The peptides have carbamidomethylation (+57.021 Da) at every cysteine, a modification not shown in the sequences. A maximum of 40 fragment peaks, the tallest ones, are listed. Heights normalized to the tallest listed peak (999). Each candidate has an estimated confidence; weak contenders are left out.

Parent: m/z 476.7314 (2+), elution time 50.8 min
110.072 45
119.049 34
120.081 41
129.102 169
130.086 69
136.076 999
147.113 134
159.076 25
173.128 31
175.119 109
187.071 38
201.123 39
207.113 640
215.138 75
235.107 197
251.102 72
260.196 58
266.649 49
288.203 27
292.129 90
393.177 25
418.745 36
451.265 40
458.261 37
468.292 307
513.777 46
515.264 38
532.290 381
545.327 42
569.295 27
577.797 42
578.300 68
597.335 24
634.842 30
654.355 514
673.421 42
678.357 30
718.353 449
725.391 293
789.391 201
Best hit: YAGEPM(ox)LR
Probability correct: 0.99
Modifications: oxidation on M6
Formula: C41H65N11O13S
Monoisotopic mass: 951.4484 Da
Mass error: -0.2 ppm
Cleavages seen: 6 of 7
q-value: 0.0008
Labelled peaks: 136.076 -> immonium Y, 207.113 -> a2, 654.355 -> y6-CH4SO, 718.353 -> y6, 532.290 -> y4, 468.292 -> y4-CH4SO, 725.391 -> y7-CH4SO, 789.391 -> y7, 235.107 -> b2, 175.119 -> y1, 292.129 -> b3, 266.649 -> y4^2+, 515.264 -> y4-NH3, 187.071 -> int. GE, 288.203 -> y2, 159.076 -> int. GE-CO, 597.335 -> y5-CH4SO

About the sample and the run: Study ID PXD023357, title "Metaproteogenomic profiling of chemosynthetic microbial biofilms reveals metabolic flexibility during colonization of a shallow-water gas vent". Conditions of this sample: organism: microbial mat metagenome (Epsilon- and Gammaproteobacteria); material: filamentous microbial biofilm; setting: shallow-water marine gas vent, about 3 m depth; extract: total protein, Laemmli buffer and urea, in-gel trypsin digest; method: label-free nanoLC-MS/MS, C18, Q Exactive HF, data-dependent acquisition. The proteins were cleaved with trypsin.